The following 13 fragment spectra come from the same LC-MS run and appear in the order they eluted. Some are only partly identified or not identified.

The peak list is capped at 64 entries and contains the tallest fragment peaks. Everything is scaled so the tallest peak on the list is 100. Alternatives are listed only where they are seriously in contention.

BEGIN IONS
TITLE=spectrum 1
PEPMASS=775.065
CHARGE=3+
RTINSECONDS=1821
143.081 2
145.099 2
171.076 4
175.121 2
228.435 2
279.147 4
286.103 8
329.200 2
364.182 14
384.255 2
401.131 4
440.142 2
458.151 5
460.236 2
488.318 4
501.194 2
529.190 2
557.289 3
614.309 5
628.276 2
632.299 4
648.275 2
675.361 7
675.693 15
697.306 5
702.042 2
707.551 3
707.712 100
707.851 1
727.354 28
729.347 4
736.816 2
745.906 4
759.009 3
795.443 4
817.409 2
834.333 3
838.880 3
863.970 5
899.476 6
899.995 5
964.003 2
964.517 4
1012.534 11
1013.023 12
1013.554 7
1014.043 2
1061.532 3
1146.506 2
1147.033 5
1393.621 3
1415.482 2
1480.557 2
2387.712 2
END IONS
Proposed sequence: SDPPEAHVTLHPRPEGDVTLR, 0.90
Mods: none | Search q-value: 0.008
Identified fragments: 175.121: y1 | 488.318: y4 | 675.361: y18+++ | 675.693: y18+++ 13C | 707.712: y19+++ | 745.906: y13++ | 795.443: y14++ | 863.970: y15++ | 899.476: y16++ | 964.003: y17++ | 1012.534: y18++

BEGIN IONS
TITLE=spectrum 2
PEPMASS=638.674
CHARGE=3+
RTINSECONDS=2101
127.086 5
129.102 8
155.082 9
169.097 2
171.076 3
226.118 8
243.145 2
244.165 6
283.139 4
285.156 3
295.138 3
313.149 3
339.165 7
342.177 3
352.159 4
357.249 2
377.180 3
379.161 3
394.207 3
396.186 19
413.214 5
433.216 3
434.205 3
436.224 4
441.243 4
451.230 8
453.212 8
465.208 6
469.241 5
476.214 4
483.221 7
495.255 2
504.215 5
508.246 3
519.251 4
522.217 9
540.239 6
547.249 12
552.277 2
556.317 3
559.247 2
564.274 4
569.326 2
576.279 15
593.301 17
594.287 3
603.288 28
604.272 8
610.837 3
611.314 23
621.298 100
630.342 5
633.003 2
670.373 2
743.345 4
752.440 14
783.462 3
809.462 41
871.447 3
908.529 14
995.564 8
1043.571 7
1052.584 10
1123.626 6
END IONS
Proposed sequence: KSDQHFKPYLTPDLPK, 0.90
Mods: none | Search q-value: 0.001 | Protein: Ectonucleotide pyrophosphatase/phosphodiesterase family member 3 (Enpp3, P97675) | Taxon: Rattus norvegicus
Identified fragments: 129.102: y1-H2O | 244.165: y2 | 313.149: b3-H2O | 357.249: y3 | 436.224: b7++ | 569.326: y5 | 633.003: precursor-NH3+++ | 670.373: y6 | 743.345: b6 | 783.462: y7 | 871.447: b7 | 1043.571: y9

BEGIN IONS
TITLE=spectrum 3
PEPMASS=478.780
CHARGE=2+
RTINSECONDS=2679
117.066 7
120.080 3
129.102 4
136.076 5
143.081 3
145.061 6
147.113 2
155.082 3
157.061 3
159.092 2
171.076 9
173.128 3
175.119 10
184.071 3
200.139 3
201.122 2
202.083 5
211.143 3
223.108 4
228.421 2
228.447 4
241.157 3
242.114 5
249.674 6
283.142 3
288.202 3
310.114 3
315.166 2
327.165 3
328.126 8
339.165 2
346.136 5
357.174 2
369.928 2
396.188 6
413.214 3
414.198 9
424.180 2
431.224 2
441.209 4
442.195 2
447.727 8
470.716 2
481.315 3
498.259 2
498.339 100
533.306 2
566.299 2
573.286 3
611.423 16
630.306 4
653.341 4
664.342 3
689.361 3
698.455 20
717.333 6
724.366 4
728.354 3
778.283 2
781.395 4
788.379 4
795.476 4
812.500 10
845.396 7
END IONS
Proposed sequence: GSNSLPLLR, 0.99
Mods: none | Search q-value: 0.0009 | Protein: Transmembrane protein 33 (Tmem33, Q9Z142) | Taxon: Rattus norvegicus
Identified fragments: 117.066: a2 | 145.061: b2 | 173.128: SL-CO internal | 175.119: y1 | 184.071: SN-H2O internal | 201.122: SL internal | 202.083: SN internal | 211.143: LP internal | 241.157: y4-NH3++ | 249.674: y4++ | 288.202: y2 | 315.166: NSL internal | 328.126: b4-H2O | 346.136: b4 | 441.209: b5-H2O | 442.195: b5-NH3 | 481.315: y4-NH3 | 498.339: y4 | 611.423: y5 | 698.455: y6 | 795.476: y7-NH3 | 812.500: y7

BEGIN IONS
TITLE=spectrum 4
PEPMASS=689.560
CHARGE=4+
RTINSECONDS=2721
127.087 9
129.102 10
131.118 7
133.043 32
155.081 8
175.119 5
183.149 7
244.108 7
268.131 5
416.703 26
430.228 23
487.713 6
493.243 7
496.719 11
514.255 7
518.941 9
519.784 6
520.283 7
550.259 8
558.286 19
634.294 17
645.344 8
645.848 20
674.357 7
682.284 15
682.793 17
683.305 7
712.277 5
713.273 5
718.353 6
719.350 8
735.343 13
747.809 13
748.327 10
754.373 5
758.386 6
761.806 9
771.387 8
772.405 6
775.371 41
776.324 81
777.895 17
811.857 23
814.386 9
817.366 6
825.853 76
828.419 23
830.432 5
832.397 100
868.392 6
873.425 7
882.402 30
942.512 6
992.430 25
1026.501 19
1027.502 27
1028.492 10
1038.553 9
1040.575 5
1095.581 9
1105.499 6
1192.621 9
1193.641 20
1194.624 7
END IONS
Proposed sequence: KPPDAGGC(cam)VHGDGDMGVLC(cam)PTGC(cam)ELR, 0.90
Mods: carbamidomethylation on C8, carbamidomethylation on C19 and carbamidomethylation on C23 | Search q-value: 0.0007 | Protein: Fibrinogen beta chain (Fgb, P14480) | Taxon: Rattus norvegicus
Identified fragments: 133.043: imm(C(cam)) | 175.119: y1 | 416.703: y7++ | 487.713: y8-H2O++ | 496.719: y8++ | 634.294: y5 | 682.284: b14++ | 735.343: y6 | 747.809: b15++ | 776.324: b16++ | 814.386: y7-H2O | 825.853: b17++ | 832.397: y7 | 882.402: b9 | 992.430: y8 | 1105.499: y9

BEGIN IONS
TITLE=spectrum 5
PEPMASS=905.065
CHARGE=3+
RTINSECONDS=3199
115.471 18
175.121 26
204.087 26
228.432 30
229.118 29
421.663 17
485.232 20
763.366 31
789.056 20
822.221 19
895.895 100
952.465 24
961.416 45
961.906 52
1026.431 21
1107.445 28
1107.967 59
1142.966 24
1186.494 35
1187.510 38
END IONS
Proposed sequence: LDLSAYEMPSEDENQEVSEEKDR, 0.90
Mods: none | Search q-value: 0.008 | Protein: WD repeat-containing protein 81 (Wdr81, D4A929) | Taxon: Rattus norvegicus
Identified fragments: 175.121: y1 | 229.118: b2 | 763.366: y6 | 895.895: y15++ | 961.416: y16++ | 1107.445: y18++ | 1142.966: y19++ | 1186.494: y20++

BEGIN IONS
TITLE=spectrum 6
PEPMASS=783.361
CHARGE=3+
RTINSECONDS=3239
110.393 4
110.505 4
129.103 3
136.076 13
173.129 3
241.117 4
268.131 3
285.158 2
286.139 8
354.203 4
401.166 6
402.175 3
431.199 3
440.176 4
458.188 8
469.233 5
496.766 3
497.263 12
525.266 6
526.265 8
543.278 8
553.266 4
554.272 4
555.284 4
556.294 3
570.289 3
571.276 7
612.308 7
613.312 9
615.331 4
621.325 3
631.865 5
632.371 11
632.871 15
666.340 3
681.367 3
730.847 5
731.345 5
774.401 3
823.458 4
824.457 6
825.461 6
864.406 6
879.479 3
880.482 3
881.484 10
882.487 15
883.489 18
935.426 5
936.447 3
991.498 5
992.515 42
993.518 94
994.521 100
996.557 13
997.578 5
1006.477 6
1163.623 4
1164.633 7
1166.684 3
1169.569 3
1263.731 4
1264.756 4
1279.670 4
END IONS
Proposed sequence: TVDQYPFGEAAYAADQTGTSQK, 0.60 or QYPWGVVQVENENHC(cam)DFVK, 0.05
Another sequence also explains some of the peaks.
Identified fragments (top candidate): 129.103: y1-H2O | 136.076: imm(Y) | 173.129: a2 | 621.325: y6 | 864.406: y8 | 935.426: y9 | 1006.477: y10

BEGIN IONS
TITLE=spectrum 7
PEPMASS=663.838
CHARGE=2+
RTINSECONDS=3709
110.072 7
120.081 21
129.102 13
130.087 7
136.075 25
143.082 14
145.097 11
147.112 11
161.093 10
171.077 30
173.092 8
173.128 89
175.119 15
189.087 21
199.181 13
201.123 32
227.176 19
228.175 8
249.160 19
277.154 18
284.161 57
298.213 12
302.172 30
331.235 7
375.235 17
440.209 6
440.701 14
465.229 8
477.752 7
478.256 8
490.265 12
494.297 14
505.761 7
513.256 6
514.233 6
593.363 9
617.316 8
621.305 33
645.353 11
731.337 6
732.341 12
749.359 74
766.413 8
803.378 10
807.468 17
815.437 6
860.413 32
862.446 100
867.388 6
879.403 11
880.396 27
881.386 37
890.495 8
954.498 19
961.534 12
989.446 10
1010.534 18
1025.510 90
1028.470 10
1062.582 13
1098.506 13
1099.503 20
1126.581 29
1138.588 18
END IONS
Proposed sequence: STLYLQMDSLR, 0.99
Mods: none | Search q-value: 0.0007
Identified fragments: 136.075: imm(Y) | 161.093: a2 | 171.077: b2-H2O | 173.128: SL-CO internal | 175.119: y1 | 189.087: b2 | 201.123: SL internal | 249.160: LY-CO internal | 277.154: LY internal | 284.161: b3-H2O | 302.172: b3 | 375.235: y3 | 465.229: b4 | 490.265: y4 | 513.256: y8++ | 621.305: y5 | 731.337: y6-H2O | 732.341: y6-NH3 | 749.359: y6 | 862.446: y7 | 1025.510: y8 | 1138.588: y9

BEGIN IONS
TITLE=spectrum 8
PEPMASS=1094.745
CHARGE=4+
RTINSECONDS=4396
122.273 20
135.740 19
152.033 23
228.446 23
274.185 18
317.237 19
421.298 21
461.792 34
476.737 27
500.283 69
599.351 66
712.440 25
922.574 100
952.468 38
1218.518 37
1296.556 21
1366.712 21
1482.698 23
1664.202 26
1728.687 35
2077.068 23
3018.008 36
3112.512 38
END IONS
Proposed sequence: VRAEGQSC(cam)ESNPNLGYPC(cam)SHVM(ox)LSC(cam)C(cam)EGEEPLIVPEVR, 0.60
Identified fragments: 274.185: y2 | 461.792: y8++ | 500.283: y4 | 599.351: y5 | 712.440: y6 | 922.574: y8 | 1218.518: b11 | 1366.712: y12

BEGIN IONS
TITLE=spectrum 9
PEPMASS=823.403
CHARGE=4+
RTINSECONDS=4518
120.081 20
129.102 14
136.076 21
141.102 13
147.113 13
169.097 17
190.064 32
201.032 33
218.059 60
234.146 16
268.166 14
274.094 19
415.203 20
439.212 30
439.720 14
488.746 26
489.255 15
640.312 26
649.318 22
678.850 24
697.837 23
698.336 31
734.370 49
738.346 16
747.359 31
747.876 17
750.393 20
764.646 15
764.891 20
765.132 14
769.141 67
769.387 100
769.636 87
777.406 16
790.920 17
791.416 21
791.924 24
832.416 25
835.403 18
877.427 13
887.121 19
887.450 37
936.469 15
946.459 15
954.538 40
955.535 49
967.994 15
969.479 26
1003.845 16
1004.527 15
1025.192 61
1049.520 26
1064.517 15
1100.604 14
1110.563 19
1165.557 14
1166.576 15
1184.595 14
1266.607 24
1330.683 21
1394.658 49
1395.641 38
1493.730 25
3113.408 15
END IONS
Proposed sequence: GC(cam)PAVM(ox)PIDHVYGTLGIVGATTTQHYSDVSK, 0.90
Mods: carbamidomethylation on C2 and oxidation on M6 | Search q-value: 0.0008
Identified fragments: 129.102: y1-H2O | 136.076: imm(Y) | 147.113: y1 | 190.064: a2 | 218.059: b2 | 234.146: y2 | 268.166: PAV internal | 415.203: PAVM(ox) internal | 697.837: y13++ | 698.336: y6 | 738.346: y14-H2O++ | 747.359: y14++ | 769.141: y29++++ | 769.387: y29++++ 13C | 769.636: y29++++ 13C2 | 832.416: y16++ | 835.403: y7 | 887.121: y25+++ | 887.450: y25+++ 13C | 967.994: y19++ | 1025.192: y29+++ | 1049.520: y20++ | 1064.517: y9 | 1165.557: y10 | 1266.607: y11 | 1394.658: y13 | 1395.641: b13-H2O | 1493.730: y14

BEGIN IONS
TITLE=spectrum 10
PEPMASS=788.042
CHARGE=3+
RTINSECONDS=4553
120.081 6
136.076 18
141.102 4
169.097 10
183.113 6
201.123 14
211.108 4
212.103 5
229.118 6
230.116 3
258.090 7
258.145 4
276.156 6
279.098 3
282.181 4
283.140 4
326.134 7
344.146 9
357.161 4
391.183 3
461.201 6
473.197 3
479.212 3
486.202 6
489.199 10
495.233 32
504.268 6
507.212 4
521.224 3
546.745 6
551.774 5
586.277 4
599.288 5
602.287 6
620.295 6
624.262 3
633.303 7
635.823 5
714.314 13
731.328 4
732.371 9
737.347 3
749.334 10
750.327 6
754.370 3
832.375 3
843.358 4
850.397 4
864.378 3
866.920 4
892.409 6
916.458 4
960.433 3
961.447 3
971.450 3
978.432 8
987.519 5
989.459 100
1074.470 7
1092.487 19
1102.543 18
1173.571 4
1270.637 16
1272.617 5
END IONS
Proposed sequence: EVDYLETQNPALPC(cam)VELDEK, 0.99
Mods: carbamidomethylation on C14 | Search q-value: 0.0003 | Protein: Olfactomedin-like protein 3 (Olfml3, B0BNI5) | Taxon: Rattus norvegicus
Identified fragments: 136.076: imm(Y) | 141.102: PA-CO internal | 169.097: PA internal | 201.123: a2 | 211.108: b2-H2O | 212.103: NP internal | 229.118: b2 | 258.090: PC(cam) internal | 258.145: y2-H2O | 276.156: y2 | 279.098: DY internal | 282.181: PAL internal | 283.140: NPA internal | 326.134: b3-H2O | 344.146: b3 | 357.161: PC(cam)V internal | 391.183: y3 | 473.197: ETQN internal | 479.212: a4 | 486.202: PC(cam)VE internal | 489.199: b4-H2O | 495.233: y8++ | 504.268: y4 | 507.212: b4 | 521.224: DYLE internal | 551.774: y9++ | 599.288: PC(cam)VEL internal | 602.287: b5-H2O | 620.295: b5 | 633.303: y5 | 635.823: y11++ | 714.314: PC(cam)VELD internal | 731.328: b6-H2O | 732.371: y6 | 749.334: b6 | 832.375: b7-H2O | 850.397: b7 | 892.409: y7 | 960.433: b8-H2O | 971.450: y8-H2O | 978.432: b8 | 989.459: y8 | 1074.470: b9-H2O | 1092.487: b9 | 1102.543: y9 | 1173.571: y10 | 1270.637: y11

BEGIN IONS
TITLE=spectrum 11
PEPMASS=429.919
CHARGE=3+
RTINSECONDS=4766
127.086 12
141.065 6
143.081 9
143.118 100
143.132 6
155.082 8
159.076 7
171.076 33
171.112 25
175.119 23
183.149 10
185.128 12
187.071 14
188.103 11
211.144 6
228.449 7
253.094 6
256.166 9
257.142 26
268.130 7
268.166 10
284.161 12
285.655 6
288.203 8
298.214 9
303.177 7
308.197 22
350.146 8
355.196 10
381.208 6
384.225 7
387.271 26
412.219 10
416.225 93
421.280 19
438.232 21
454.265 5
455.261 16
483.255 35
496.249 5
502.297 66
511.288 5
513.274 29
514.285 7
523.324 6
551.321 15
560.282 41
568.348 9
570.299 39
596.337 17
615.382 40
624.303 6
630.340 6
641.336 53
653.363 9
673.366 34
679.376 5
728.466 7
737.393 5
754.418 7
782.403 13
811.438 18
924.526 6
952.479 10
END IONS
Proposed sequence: DHPPLLLDVLR, 0.99
Mods: none | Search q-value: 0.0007 | Protein: Peroxisomal biogenesis factor 11 beta (Pex11b, Q4KM24) | Taxon: Rattus norvegicus
Identified fragments: 175.119: y1 | 253.094: b2 | 288.203: y2 | 308.197: y5++ | 350.146: b3 | 387.271: y3 | 421.280: y7++ | 502.297: y4 | 560.282: b5 | 615.382: y5 | 673.366: b6 | 728.466: y6

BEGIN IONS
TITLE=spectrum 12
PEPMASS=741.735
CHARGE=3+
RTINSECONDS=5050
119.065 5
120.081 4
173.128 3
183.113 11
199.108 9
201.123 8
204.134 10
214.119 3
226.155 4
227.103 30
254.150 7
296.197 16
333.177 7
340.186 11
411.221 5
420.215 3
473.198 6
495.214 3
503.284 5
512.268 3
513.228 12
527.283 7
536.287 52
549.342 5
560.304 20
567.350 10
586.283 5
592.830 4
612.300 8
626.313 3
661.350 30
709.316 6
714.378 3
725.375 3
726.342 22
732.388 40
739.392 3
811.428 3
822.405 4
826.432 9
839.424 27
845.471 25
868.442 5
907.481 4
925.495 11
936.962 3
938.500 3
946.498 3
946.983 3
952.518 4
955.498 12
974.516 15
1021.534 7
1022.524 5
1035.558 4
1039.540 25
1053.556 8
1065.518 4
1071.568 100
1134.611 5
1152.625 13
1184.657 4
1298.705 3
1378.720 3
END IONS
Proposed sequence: VTLPGVSGDVNLPEIATGGLEGK, 0.99
Mods: none | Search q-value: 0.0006
Identified fragments: 173.128: a2 | 183.113: b2-H2O | 199.108: PE-CO internal | 201.123: b2 | 204.134: y2 | 214.119: VN internal | 227.103: PE internal | 254.150: PGV internal | 296.197: b3-H2O | 333.177: y3 | 340.186: LPE internal | 411.221: PEIA internal | 503.284: y5 | 512.268: PEIAT internal | 513.228: PGVSGD internal | 527.283: y11-H2O++ | 536.287: y11++ | 549.342: b6-H2O | 560.304: y6 | 567.350: b6 | 592.830: y12++ | 661.350: y7 | 714.378: y8-H2O | 732.388: y8 | 826.432: b9 | 845.471: y9 | 907.481: b10-H2O | 925.495: b10 | 946.498: y20-H2O++ | 946.983: y20-NH3++ | 955.498: y20++ | 974.516: y10 | 1021.534: b11-H2O | 1022.524: b11-NH3 | 1039.540: b11 | 1053.556: y11-H2O | 1071.568: y11 | 1134.611: b12-H2O | 1152.625: b12 | 1184.657: y12 | 1298.705: y13 | 1378.720: b14

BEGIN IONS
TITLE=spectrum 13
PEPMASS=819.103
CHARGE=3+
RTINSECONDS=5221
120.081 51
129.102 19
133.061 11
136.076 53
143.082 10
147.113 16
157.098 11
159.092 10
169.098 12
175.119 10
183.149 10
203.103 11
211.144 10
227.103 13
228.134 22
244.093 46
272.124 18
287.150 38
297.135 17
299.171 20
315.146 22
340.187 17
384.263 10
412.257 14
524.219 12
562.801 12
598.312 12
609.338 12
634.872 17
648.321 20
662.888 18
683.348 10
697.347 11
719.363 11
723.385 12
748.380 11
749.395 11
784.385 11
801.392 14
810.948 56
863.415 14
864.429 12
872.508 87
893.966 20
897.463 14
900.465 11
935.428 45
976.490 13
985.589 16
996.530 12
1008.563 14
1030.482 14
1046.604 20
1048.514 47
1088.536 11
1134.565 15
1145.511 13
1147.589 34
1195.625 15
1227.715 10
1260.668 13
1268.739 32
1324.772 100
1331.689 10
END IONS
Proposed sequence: GVAALTTDPAVQAIVLDTASDALDK, 0.99
Mods: none | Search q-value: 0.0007
Identified fragments: 129.102: a2 | 147.113: y1 | 157.098: b2 | 228.134: b3 | 299.171: b4 | 384.263: a5 | 412.257: b5 | 648.321: y6 | 719.363: y7 | 897.463: b10 | 935.428: y9 | 996.530: b11 | 1048.514: y10 | 1147.589: y11 | 1195.625: b13 | 1260.668: y12 | 1331.689: y13

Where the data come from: organism=Rattus norvegicus. Decellularized scaffolds trypsin-digested; peptides separated on EASY-nLC 1000 nano-UHPLC, NSI ionization, analysed label-free (4D) on Orbitrap Exploris 480. Sample details: material: decellularized polycaprolactone fiber reinforced biotube. enzyme=trypsin. The fragments were produced by HCD.